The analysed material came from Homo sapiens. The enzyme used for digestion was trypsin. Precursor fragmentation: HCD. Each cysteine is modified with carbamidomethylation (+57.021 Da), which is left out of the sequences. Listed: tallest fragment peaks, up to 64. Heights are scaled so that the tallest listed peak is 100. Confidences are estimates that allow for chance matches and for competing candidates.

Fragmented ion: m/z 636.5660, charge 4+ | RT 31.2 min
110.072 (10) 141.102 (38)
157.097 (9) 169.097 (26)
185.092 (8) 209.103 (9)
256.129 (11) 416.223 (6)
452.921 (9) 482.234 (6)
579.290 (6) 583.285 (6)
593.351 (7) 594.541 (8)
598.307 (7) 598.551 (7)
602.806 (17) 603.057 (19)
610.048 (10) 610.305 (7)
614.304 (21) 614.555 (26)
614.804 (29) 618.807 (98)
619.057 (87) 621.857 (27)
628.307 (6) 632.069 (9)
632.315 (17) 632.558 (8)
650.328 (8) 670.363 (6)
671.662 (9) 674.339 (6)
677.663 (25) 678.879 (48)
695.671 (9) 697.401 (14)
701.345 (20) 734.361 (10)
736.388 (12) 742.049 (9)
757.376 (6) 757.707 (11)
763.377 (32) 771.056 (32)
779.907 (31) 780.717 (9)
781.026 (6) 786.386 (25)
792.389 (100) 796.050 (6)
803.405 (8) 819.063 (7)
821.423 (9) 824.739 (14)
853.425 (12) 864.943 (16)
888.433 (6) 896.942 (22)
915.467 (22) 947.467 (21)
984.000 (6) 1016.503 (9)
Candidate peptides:
1. APSSVAHTSM(+15.99)SDNGGFKRPLAPSGR: high, 99%
Calculated monoisotopic mass: 2542.2347 Da | Precursor mass error: +0.1 ppm | Bonds covered: 16 of 24 | Protein match: U5 small nuclear ribonucleoprotein TSSC4 (TSSC4, Q9Y5U2) | Precursor neutral mass: 2542.235 Da | Order not shown by the fragments: G15-R18, P19-A21, P22-R25
Interpreted peaks:
y4	416.223
y7	697.401
y11++	593.351
y12++	621.857
y13++	678.879
y13+++	452.921
y14++	736.388
y15++	779.907
y16++	853.425
y17++	896.942
y18++	947.467
y19+++	677.663
y20+++	701.345
y21+++	734.361
y22+++	763.377
y23+++	792.389
y23++++	594.541
y24+++	824.739
y24++++	618.807
b2	169.097
b3	256.129
b7	650.328
y13-NH3++	670.363
y16-CH4SO++	821.423
y17-CH4SO++	864.943
y17-NH3++	888.433
y18-CH4SO++	915.467
a2	141.102
precursor-H2O++++	632.069
precursor-NH3++++	632.315
int(PS-CO)	157.097
int(PS)	185.092
int(AH)	209.103
int(PSSVAH)	579.290
imm. H	110.072
y24++++ M+1	619.057